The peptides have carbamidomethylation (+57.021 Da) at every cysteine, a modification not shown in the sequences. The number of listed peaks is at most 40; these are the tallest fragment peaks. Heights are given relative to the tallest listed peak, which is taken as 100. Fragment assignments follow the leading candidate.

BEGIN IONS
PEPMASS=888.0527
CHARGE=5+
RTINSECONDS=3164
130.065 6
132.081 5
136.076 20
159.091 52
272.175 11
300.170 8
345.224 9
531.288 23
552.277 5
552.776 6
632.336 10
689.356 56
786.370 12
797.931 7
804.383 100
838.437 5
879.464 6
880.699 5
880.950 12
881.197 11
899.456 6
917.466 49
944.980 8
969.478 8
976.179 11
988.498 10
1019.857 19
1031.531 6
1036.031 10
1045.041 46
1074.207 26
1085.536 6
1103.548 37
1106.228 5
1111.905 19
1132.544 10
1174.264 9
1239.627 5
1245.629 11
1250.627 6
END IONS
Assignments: y3 345.224, y5 531.288, y6 632.336, y7 689.356, y8 804.383, y9 917.466, y10 1103.548, y10^2+ 552.277, b12 1239.627, b15^2+ 797.931, b16^2+ 879.464, b17^2+ 944.980, b18^2+ 988.498, b19^2+ 1045.041, b23^2+ 1250.627, b27^3+ 976.179, b28^3+ 1019.857, b29^3+ 1074.207, b30^3+ 1111.905, y8-H2O 786.370, y9-H2O 899.456, y10-H2O 1085.536, b19-H2O^2+ 1036.031, IW-CO internal 272.175, IW internal 300.170, imm Y 136.076, imm W 159.091, y10^2+ 13C 552.776
Call: (+42.01)-TTSASSHLNKGIKQVYMSLPQGEKVQAMYIWIDGTGEGLR
Confidence: good
Formula: C195H311N53O61S2
Mass error: -0.7 ppm
Explained intensity: 86%
Order taken from the database: T1-I12, K13-V15, P20-E23, K24-A27, G36-E37, G38-R40

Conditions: Sample organism: Homo sapiens. For digestion, trypsin was used. Dissociation method: HCD.